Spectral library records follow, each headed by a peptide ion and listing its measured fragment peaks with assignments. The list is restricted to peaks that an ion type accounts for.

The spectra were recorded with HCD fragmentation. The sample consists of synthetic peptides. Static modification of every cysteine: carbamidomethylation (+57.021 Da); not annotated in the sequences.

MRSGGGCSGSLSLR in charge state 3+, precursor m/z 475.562
BEGIN PEAKS
117.066|7 <int. SG-CO>
133.043|36 <imm C(cam)>
145.061|14 <int. SG>
158.092|14 <y1-NH3>
173.128|31 <int. SL-CO>
175.119|55 <y1>
201.123|18 <int. SL>
271.122|21 <b2-NH3>
271.175|14 <y2-NH3>
273.626|7 <b6 2+>
279.173|8 <y5-H2O 2+>
288.149|14 <b2>
288.202|15 <y2>
358.209|16 <y3-NH3>
375.235|100 <y3>
432.205|7 <b4>
461.229|7 <a5>
488.319|59 <y4>
489.224|24 <b5>
518.250|43 <a6>
546.245|93 <b6>
575.351|59 <y5>
614.365|14 <y6-H2O>
632.373|79 <y6>
678.279|29 <a7>
701.394|19 <y7-H2O>
706.273|18 <b7>
719.404|66 <y7>
822.330|6 <a9>
850.329|7 <b9>
END PEAKS
Conf.: almost certain, 99%

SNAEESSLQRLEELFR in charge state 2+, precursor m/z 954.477
BEGIN PEAKS
175.119|31 <y1>
202.082|6 <b2>
273.119|8 <b3>
305.158|8 <y2-NH3>
322.187|3 <y2>
402.163|5 <b4>
435.271|33 <y3>
564.311|28 <y4>
602.347|4 <y9 2+>
645.853|3 <y10 2+>
646.354|3 <y10 2+ isotope>
689.381|42 <y11 2+>
693.359|6 <y5>
737.346|6 <b13 2+>
753.899|31 <y12 2+>
793.883|3 <b14 2+>
794.383|3 <b14 2+ isotope>
806.430|10 <y6>
853.949|6 <y14 2+>
867.423|4 <b15 2+>
945.481|51 <p-H2O 2+>
945.968|100 <p-NH3 2+>
1073.561|8 <y8-NH3>
1102.501|5 <b10>
1273.670|3 <y10-NH3>
1344.626|16 <b12>
1360.721|6 <y11-NH3>
1473.701|17 <b13>
1489.761|4 <y12-NH3>
1586.776|6 <b14>
END PEAKS
Conf.: almost certain, 99%